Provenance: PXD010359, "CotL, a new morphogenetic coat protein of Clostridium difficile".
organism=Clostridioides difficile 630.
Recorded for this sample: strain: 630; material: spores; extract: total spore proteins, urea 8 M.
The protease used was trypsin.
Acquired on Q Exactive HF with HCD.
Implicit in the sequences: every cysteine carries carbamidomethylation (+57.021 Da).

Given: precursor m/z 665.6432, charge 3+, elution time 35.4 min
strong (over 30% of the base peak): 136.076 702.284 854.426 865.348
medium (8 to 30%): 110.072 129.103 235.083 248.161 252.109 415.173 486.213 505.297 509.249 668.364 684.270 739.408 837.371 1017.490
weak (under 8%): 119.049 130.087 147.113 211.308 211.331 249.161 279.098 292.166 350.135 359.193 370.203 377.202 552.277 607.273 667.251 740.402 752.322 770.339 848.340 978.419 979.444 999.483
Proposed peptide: NHYASEYIYN[Deamidated]AYKETK - 99%
Modifications: deamidation on N10 | Chemical formula: C91H127N21O30 | Share of listed intensity explained: 85% | Backbone bonds with an ion: 13 of 15 | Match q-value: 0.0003 | Organism: Clostridioides difficile | Observed mass: 1993.908 Da
Ions assigned: immonium Y (136.076), b7 (865.348), y7 (854.426), b6 (702.284), y8 (1017.490), b2 (252.109), y1-H2O (129.103), b2-NH3 (235.083), b3 (415.173), b6-H2O (684.270), y5 (668.364), y8++ (509.249), y2 (248.161), y4 (505.297), immonium H (110.072), b4 (486.213), y1 (147.113), YK internal (292.166), y3-H2O (359.193), y1-NH3 (130.087), y6++ (370.203), y3 (377.202), YN[Deamidated]A internal (350.135), y8-H2O (999.483), YN[Deamidated] internal (279.098)